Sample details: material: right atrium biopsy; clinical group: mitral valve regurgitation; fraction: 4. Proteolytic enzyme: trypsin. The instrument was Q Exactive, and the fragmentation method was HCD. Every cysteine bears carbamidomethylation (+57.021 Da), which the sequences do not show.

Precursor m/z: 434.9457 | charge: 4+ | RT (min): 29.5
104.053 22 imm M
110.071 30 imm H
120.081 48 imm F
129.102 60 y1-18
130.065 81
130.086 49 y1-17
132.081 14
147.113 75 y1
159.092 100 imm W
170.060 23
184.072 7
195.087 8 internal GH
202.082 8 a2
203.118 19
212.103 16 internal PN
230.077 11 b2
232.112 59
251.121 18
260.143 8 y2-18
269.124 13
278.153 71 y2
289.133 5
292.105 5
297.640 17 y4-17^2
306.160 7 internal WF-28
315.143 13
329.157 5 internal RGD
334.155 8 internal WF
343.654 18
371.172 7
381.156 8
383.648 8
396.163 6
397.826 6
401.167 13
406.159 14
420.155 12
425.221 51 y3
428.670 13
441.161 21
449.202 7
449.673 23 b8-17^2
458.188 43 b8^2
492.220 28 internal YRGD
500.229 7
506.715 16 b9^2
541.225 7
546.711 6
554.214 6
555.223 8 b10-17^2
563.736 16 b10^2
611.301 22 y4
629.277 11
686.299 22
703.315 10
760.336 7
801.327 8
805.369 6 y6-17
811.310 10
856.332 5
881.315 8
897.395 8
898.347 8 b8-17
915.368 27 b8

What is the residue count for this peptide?
Peptide length = 14 residues.

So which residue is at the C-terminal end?
It is lysine (K).

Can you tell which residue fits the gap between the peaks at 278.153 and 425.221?
The step is 147.068; phenylalanine (F) has residue mass 147.068 and matches it.

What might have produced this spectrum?
1) NDGHYRGDPNWFMK	99%

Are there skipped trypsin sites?
1 found, after R6.

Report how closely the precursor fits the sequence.
Calculated m/z 434.9454 implies an error of +0.7 ppm.